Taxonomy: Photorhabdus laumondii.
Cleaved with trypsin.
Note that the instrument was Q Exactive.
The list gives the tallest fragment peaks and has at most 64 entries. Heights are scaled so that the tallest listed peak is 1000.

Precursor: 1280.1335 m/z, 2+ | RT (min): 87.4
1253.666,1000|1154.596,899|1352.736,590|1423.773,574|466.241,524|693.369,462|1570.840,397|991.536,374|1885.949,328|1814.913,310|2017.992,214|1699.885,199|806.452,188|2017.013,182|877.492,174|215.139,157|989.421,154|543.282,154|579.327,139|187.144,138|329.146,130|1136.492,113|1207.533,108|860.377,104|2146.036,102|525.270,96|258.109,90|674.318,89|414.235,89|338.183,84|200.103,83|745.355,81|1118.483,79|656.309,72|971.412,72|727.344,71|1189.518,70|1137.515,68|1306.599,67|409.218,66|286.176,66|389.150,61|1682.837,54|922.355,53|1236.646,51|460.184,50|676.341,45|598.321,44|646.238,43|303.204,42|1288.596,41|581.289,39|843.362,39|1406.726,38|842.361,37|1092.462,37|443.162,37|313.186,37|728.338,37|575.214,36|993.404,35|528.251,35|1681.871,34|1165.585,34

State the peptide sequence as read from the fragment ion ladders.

Precursor at m/z 1280.1335 and 2+, hence neutral mass 2558.252 Da.

y ladder, read from the C-terminal end, beginning with water plus a proton (19.018):
y2 338.183: +319.165 = a gap that may be R + Y (this step gives no order)
y3 409.218: +71.035 = A
y4 466.241: +57.023 = G
y5 579.327: +113.086 = L/I
y6 693.369: +114.042 = N
y7 806.452: +113.083 = L/I
y8 877.492: +71.040 = A
y9 991.536: +114.044 = N
y10 1154.596: +163.060 = Y
y11 1253.666: +99.070 = V
y12 1352.736: +99.070 = V
y13 1423.773: +71.037 = A
y14 1570.840: +147.067 = F
y15 1699.885: +129.045 = E
y16 1814.913: +115.028 = D
y17 1885.949: +71.036 = A
y19 2146.036: +260.087 = a gap that may be E + M (this step gives no order)
Between the last y ion and the whole peptide (MH+): 413.22 = an open gap

b series | from N-terminus | start H+ (1.007):
b2 215.139: +214.132 = a gap that may be L/I + T (this step gives no order)
b3 286.176: +71.037 = A
b4 414.235: +128.059 = Q
b5 543.282: +129.047 = E
b6 674.318: +131.036 = M
b7 745.355: +71.037 = A
b8 860.377: +115.022 = D
b9 989.421: +129.044 = E
b10 1136.492: +147.071 = F
b11 1207.533: +71.041 = A
b12 1306.599: +99.066 = V

What the steps support is [214.132 Da]AQEMADEFAVVYNALNLGA[319.165 Da]; they leave the rest open. Read L as L or I.

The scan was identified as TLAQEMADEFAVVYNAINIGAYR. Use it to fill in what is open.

Gap 214.132 -> TL (214.132)
Gap 319.165 -> YR (319.164)
The peptide's calculated mass is 2558.248 Da.

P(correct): 99%
Interpreted peaks:
ion	m/z
y2	338.183
y3	409.218
y4	466.241
y5	579.327
y6	693.369
y7	806.452
y8	877.492
y9	991.536
y10	1154.596
y11	1253.666
y12	1352.736
y13	1423.773
y14	1570.840
y15	1699.885
y16	1814.913
y17	1885.949
y19	2146.036
b2	215.139
b3	286.176
b4	414.235
b5	543.282
b6	674.318
b7	745.355
b8	860.377
b9	989.421
b10	1136.492
b11	1207.533
b12	1306.599
y6-17	676.341
y11-17	1236.646
y15-18	1681.871
b5-18	525.270
b6-18	656.309
b7-18	727.344
b8-17	843.362
b9-18	971.412
b10-18	1118.483
b11-18	1189.518
b12-18	1288.596
a2	187.144
internal AQ	200.103
internal QE	258.109
internal LAQ	313.186
internal AQE	329.146
internal QEM	389.150
internal AQEM	460.184
b7-18 M+1	728.338